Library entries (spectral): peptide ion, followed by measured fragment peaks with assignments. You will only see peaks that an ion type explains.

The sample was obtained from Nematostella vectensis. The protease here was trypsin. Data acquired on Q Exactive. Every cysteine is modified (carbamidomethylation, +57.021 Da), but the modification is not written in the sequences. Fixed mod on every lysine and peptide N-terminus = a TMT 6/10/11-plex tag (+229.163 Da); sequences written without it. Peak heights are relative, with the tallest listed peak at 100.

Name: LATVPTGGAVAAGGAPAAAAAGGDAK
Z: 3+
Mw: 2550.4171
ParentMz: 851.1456
mz: [997.584, 614.405, 926.548, 1128.617, 447.311, 1096.653, 586.410, 376.274, 747.417, 1167.690, 240.133, 230.169, 169.096, 311.170, 889.490, 515.337, 382.207, 1423.806, 384.186, 313.149, 960.528, 596.395, 979.573, 908.537, 869.527, 812.505, 483.255, 562.338, 141.102, 1313.695, 257.123, 1295.751, 453.244, 186.087, 171.112, 285.155, 343.253, 1031.564, 414.290, 1256.676, 214.118, 143.081, 115.087, 969.591]
rel: [100, 75, 67, 59, 41, 41, 40, 32, 30, 28, 28, 24, 21, 20, 17, 16, 14, 14, 11, 10, 10, 9, 9, 8, 8, 7, 7, 7, 7, 7, 7, 6, 6, 5, 5, 5, 4, 4, 4, 4, 4, 4, 4, 3]
ion: ["b9", "b4", "b8", "y11", "y2", "b10", "a4", "y1", "y6", "b11", "int(APA)", "intact tag", "int(AP)", "int(APAA)", "y8", "b3", "int(PAAAA)", "b15", "int(PTGGA)", "int(PTGG)", "y9", "b4-H2O", "b9-H2O", "b8-H2O", "b7", "b6", "int(PTGGAV)", "y3", "int(AP-CO)", "y14", "int(AAGG)", "b13", "int(PAAAAA)", "int(GGA)", "int(AV)", "int(GGAV)", "b1", "y10", "b2", "y13", "int(AAA)", "int(AA)", "int(AA-CO)", "a9"]
P(correct): 99%

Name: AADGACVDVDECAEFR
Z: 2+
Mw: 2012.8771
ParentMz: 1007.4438
mz: [487.270, 230.169, 811.337, 1527.614, 322.186, 1025.432, 989.452, 301.206, 175.118, 1203.547, 775.357, 682.295, 273.211, 615.328, 372.243, 133.042, 544.292, 1140.458, 874.426, 587.331, 1088.521, 1713.680, 305.160, 1399.556, 1332.588, 1642.637, 158.091, 747.363, 120.081, 344.248, 926.363, 1692.695, 1239.526, 522.265, 361.116]
rel: [100, 90, 74, 63, 54, 50, 48, 41, 38, 27, 25, 24, 23, 23, 22, 22, 16, 15, 13, 12, 12, 12, 11, 11, 11, 11, 10, 9, 9, 9, 8, 7, 6, 6, 6]
ion: ["b3", "intact tag", "y6", "y13", "y2", "y8", "b8", "b1", "y1", "b10", "b6", "y5", "a1", "b5", "b2", "imm. C(cam)", "b4", "y9", "b7", "a5", "b9", "y15", "y2-NH3", "y11", "b11", "y14", "y1-NH3", "a6", "imm. F", "a2", "y7", "b14", "y10", "y4", "int(ECA)"]
P(correct): 99%

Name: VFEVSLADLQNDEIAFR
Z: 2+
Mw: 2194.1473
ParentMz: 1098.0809
mz: [230.169, 329.237, 605.347, 301.242, 635.349, 175.118, 1105.560, 704.416, 476.305, 791.447, 1090.595, 506.307, 577.353, 1491.738, 904.531, 975.567, 886.521, 120.081, 1291.621, 773.436, 393.223, 676.420, 1220.585, 305.160, 1590.808, 448.311, 1866.918, 158.092, 1404.708, 1203.676, 376.198, 277.117, 322.186, 992.477, 359.118, 750.375, 864.418, 112.087, 617.338, 230.077, 876.535, 219.112, 1719.862, 847.392, 201.123, 300.154, 341.108, 1331.739, 763.452, 242.149]
rel: [100, 69, 67, 51, 44, 41, 38, 29, 27, 26, 25, 17, 15, 14, 12, 12, 11, 11, 10, 9, 9, 8, 8, 8, 7, 7, 6, 6, 6, 6, 6, 6, 6, 5, 5, 5, 5, 4, 4, 3, 3, 3, 3, 3, 3, 3, 3, 3, 3, 3]
ion: ["intact tag", "b1", "b3", "a1", "y5", "y1", "y9", "b4", "b2", "b5", "b8", "y4", "a3", "y13", "b6", "b7", "b6-H2O", "imm. F", "y11", "b5-H2O", "y3", "a4", "y10", "y2-NH3", "y14", "a2", "y16", "y1-NH3", "y12", "b9", "y3-NH3", "int(FE)", "y2", "y8", "int(NDE)", "y6", "y7", "imm. R-NH3", "y5-H2O", "int(ND)", "a6", "int(AF)", "y15", "y7-NH3", "int(SL)", "int(LAD)", "int(NDE-H2O)", "b10", "a5", "int(LQ)"]
P(correct): 99%

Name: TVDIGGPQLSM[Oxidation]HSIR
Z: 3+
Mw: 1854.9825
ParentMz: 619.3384
mz: [110.071, 230.169, 772.437, 104.053, 101.071, 682.361, 175.118, 715.416, 795.444, 658.396, 746.356, 430.285, 512.293, 375.233, 997.549]
rel: [100, 84, 44, 33, 30, 27, 20, 17, 15, 10, 9, 8, 7, 6, 6]
ion: ["imm. H", "intact tag", "b6", "imm. M", "imm. Q", "y6-CH4SO", "y1", "b5", "y7-CH4SO", "b4", "y6", "b2", "y4", "y3", "b8"]
P(correct): 90%

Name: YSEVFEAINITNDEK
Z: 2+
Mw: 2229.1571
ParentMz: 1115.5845
mz: [230.169, 505.316, 609.306, 376.274, 708.374, 393.232, 984.484, 1055.521, 835.432, 1062.559, 855.441, 365.237, 480.264, 734.385, 581.311, 1168.605, 620.343, 680.379, 1246.680, 1282.647, 948.516, 1175.643, 487.306, 956.489, 1522.790, 452.269, 827.446, 120.080, 1045.536, 1395.734, 591.295, 136.075, 348.154, 277.117, 228.134]
rel: [100, 48, 46, 31, 28, 24, 23, 20, 18, 15, 15, 13, 13, 11, 10, 9, 9, 8, 7, 6, 6, 5, 5, 4, 4, 4, 4, 3, 3, 3, 3, 2, 2, 2, 2]
ion: ["intact tag", "y2", "b3", "y1", "b4", "b1", "b6", "b7", "y5", "y7", "b5", "a1", "b2", "y4", "a3", "b8", "y3", "a4", "y9", "b9", "y6", "y8", "y2-H2O", "a6", "y11", "a2", "a5", "imm. F", "y7-NH3", "b10", "b3-H2O", "imm. Y", "int(FEA)", "int(FE)", "int(IN)"]
P(correct): 99%